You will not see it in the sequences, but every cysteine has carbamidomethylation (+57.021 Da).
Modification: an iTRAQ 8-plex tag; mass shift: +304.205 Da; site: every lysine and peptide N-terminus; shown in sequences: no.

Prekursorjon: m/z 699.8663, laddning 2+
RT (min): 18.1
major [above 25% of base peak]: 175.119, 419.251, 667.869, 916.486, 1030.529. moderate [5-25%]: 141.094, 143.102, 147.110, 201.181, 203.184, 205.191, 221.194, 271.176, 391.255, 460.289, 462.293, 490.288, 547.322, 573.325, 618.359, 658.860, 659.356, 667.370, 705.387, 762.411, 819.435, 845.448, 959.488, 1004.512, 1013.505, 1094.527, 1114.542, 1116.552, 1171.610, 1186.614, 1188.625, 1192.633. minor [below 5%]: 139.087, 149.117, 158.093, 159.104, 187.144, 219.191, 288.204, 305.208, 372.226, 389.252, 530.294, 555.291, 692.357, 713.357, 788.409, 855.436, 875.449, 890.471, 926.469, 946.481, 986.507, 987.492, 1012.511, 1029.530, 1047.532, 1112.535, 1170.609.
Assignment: NAM(ox)GSASATIR
ID confidence: secure, 99%
Runners-up: none
Molecular formula: C49[13C]7H99N18[15N]O20S
Monoisotopic mass: 1397.7240 Da
Precursor mass error: -4.2 ppm
Explained intensity: 48%
Backbone bonds with an ion: 10 of 10
Precursor neutral mass: 1397.718 Da
Order taken from the database: none
Peak identities: y1 (175.119), y2 (288.204), y3 (389.252), y4 (460.289), y5 (547.322), y6 (618.359), y7 (705.387), y8 (762.411), b1 (419.251), b2 (490.288), y1-NH3 (158.093), y2-NH3 (271.176), y3-NH3 (372.226), y5-NH3 (530.294), y9-CH4SO (845.448), y10-CH4SO (916.486), b7-CH4SO (875.449), b9-CH4SO (1047.532), a2 (462.293), parent-CH4SO²⁺ (667.869)

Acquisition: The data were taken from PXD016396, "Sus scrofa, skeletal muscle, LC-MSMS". Sample: Sus scrofa domesticus. Weaned piglets were fed a control diet (1.31% lysine), a lysine-deficient diet (0.83%), or a lysine-deficient diet followed by rescue with the control level, to test whether satellite cells and the mTORC1 pathway mediate lysine-driven muscle growth. Longissimus dorsi muscle from day 28 was analysed by 8-plex iTRAQ proteomics, with the three diet groups multiplexed in each run. Recorded for this sample: run type: fraction series; strain: Duroc x Landrace x Large White crossbred; material: longissimus dorsi skeletal muscle; multiplexed diets: control (1.31% lysine), lysine deficiency (0.83% lysine), lysine rescue, pooled reference; fraction: 12. Digested with trypsin. Instrument and fragmentation method: Orbitrap Fusion, HCD.